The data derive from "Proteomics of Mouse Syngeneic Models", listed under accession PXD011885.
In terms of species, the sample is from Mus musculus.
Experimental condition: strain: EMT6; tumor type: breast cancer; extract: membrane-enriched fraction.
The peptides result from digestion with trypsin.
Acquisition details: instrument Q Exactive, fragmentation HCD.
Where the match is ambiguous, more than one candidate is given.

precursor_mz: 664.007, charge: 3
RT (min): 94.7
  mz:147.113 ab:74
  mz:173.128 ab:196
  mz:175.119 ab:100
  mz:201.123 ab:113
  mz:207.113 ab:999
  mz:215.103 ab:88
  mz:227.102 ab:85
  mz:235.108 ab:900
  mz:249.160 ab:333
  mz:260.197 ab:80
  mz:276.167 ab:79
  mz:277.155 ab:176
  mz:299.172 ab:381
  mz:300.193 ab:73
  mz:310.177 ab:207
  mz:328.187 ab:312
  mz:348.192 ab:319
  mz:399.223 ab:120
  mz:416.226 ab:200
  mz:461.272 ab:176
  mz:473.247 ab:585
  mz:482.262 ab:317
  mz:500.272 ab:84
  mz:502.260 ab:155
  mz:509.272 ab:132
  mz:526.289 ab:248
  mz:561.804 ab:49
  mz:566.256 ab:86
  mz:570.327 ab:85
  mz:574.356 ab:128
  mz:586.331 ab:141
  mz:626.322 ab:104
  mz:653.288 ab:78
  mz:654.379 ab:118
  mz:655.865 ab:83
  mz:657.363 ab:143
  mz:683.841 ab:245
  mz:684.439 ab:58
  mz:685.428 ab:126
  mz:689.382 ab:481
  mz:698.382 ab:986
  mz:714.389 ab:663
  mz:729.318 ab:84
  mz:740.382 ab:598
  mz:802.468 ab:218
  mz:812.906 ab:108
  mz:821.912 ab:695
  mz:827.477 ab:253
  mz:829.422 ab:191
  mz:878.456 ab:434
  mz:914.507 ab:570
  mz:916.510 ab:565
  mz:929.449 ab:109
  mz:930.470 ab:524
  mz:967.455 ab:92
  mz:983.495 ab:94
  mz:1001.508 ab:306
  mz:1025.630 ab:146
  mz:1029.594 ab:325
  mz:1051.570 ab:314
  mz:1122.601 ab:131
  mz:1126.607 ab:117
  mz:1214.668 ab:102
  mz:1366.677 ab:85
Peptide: AYLYLDEAHSIGALGPSGR (prob. 0.99)
Chemical formula: C89H136N24O28
Matched intensity: 56%
Cleavages seen: 15 of 18
Order not shown by the fragments: A1-Y2, P16-G18
Annotation:
  mz:147.113 ab:74 unknown
  mz:173.128 ab:196 SI-CO internal
  mz:175.119 ab:100 y1
  mz:201.123 ab:113 SI internal
  mz:207.113 ab:999 a2
  mz:215.103 ab:88 unknown
  mz:227.102 ab:85 unknown
  mz:235.108 ab:900 b2
  mz:249.160 ab:333 YL-CO internal
  mz:260.197 ab:80 unknown
  mz:276.167 ab:79 unknown
  mz:277.155 ab:176 YL internal
  mz:299.172 ab:381 GALG internal
  mz:300.193 ab:73 unknown
  mz:310.177 ab:207 unknown
  mz:328.187 ab:312 unknown
  mz:348.192 ab:319 b3
  mz:399.223 ab:120 unknown
  mz:416.226 ab:200 y4
  mz:461.272 ab:176 unknown
  mz:473.247 ab:585 y5
  mz:482.262 ab:317 unknown
  mz:500.272 ab:84 unknown
  mz:502.260 ab:155 unknown
  mz:509.272 ab:132 unknown
  mz:526.289 ab:248 y11^2+
  mz:561.804 ab:49 y12^2+
  mz:566.256 ab:86 unknown
  mz:570.327 ab:85 unknown
  mz:574.356 ab:128 unknown
  mz:586.331 ab:141 y6
  mz:626.322 ab:104 y13^2+
  mz:653.288 ab:78 unknown
  mz:654.379 ab:118 unknown
  mz:655.865 ab:83 unknown
  mz:657.363 ab:143 y7
  mz:683.841 ab:245 y14^2+
  mz:684.439 ab:58 unknown
  mz:685.428 ab:126 unknown
  mz:689.382 ab:481 unknown
  mz:698.382 ab:986 unknown
  mz:714.389 ab:663 y8
  mz:729.318 ab:84 unknown
  mz:740.382 ab:598 y15^2+
  mz:802.468 ab:218 unknown
  mz:812.906 ab:108 y16-H2O^2+
  mz:821.912 ab:695 y16^2+
  mz:827.477 ab:253 y9
  mz:829.422 ab:191 unknown
  mz:878.456 ab:434 y17^2+
  mz:914.507 ab:570 y10
  mz:916.510 ab:565 unknown
  mz:929.449 ab:109 unknown
  mz:930.470 ab:524 unknown
  mz:967.455 ab:92 unknown
  mz:983.495 ab:94 unknown
  mz:1001.508 ab:306 unknown
  mz:1025.630 ab:146 unknown
  mz:1029.594 ab:325 unknown
  mz:1051.570 ab:314 y11
  mz:1122.601 ab:131 y12
  mz:1126.607 ab:117 unknown
  mz:1214.668 ab:102 unknown
  mz:1366.677 ab:85 y14